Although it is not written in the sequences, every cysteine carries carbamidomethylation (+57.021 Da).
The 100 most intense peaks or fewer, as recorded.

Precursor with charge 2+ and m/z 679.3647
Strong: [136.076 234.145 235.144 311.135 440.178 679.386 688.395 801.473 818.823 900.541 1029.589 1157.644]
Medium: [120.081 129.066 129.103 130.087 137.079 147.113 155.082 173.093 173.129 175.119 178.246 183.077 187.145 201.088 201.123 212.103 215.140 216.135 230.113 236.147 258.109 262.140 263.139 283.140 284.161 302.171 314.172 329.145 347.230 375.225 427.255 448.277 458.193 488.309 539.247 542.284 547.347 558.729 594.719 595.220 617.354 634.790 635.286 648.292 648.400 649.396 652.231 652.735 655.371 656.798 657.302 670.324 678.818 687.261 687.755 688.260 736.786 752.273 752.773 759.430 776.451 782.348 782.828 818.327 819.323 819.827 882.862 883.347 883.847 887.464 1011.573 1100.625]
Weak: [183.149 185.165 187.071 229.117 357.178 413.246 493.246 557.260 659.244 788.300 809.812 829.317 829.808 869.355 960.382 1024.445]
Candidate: EAGAEVLAEILDK
Match probability: 99%
Runners-up: -
Calculated mass: 1356.7137 Da
Intensity explained: 37%
Backbone bonds with an ion: 11 of 12
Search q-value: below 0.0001
Neutral mass: 1356.715 Da
Residues the ladder does not order: E1-A2
Marked peaks:
801.47: y7+
688.40: y6+
900.54: y8+
1029.59: y9+
311.14: b4-H2O+
440.18: b5-H2O+
1157.64: y11+
258.11: b3+
173.09: a2+
375.23: y3+
183.08: b2-H2O+
488.31: y4+
201.09: b2+
129.10: y1-H2O+
314.17: int(LAE)
147.11: y1+
262.14: y2+
617.35: y5+
427.26: int(LAEI)
130.09: y1-NH3+
329.15: b4+
539.25: b6-H2O+
230.11: a3+
1011.57: y9-H2O+
458.19: b5+
1100.63: y10+
357.18: int(GAEV)
557.26: b6+

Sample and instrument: Sample source (organism): Moorella thermoacetica ATCC 39073. Conditions of this sample: strain: ATCC 39073. The digesting enzyme was trypsin. Fragmentation by HCD; spectra measured on Orbitrap Fusion Lumos.